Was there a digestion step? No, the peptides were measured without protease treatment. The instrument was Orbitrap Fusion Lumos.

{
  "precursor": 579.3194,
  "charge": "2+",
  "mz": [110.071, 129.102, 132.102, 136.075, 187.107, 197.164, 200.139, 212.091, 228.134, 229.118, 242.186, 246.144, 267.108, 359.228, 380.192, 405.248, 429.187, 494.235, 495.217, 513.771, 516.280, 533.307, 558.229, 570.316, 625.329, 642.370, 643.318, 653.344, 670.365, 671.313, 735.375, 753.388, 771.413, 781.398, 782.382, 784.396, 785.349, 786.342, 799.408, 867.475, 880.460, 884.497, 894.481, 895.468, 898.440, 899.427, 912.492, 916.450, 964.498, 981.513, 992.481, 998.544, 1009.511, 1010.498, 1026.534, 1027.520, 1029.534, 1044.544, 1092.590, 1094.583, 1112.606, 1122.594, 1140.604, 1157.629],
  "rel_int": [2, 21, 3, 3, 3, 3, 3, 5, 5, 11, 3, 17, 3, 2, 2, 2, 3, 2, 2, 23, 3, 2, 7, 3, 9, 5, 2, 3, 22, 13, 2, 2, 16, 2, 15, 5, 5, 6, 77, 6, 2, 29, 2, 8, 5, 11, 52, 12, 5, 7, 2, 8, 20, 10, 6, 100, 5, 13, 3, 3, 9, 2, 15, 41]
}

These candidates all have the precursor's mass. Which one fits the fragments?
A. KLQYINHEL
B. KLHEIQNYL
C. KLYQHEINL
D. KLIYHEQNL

C
How many b and y ions match? 8 for A, 6 for B, 15 for C and 8 for D.

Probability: 99%
Peak labels: [(110.071, "imm H"), (132.102, "y1"), (136.075, "imm Y"), (228.134, "y2-H2O"), (229.118, "y2-NH3"), (242.186, "b2"), (246.144, "y2"), (267.108, "internal HE"), (359.228, "y3"), (380.192, "internal HEI"), (405.248, "b3"), (429.187, "internal YQH"), (494.235, "internal HEIN"), (513.771, "b8++"), (516.280, "b4-NH3"), (533.307, "b4"), (558.229, "internal YQHE"), (570.316, "precursor-H2O++"), (625.329, "y5"), (642.370, "a5"), (653.344, "b5-NH3"), (670.365, "b5"), (735.375, "y6-H2O"), (753.388, "y6"), (771.413, "a6"), (781.398, "b6-H2O"), (782.382, "b6-NH3"), (799.408, "b6"), (884.497, "a7"), (894.481, "b7-H2O"), (895.468, "b7-NH3"), (898.440, "y7-H2O"), (899.427, "y7-NH3"), (912.492, "b7"), (916.450, "y7"), (998.544, "a8"), (1009.511, "b8-NH3"), (1026.534, "b8"), (1029.534, "y8"), (1157.629, "precursor")]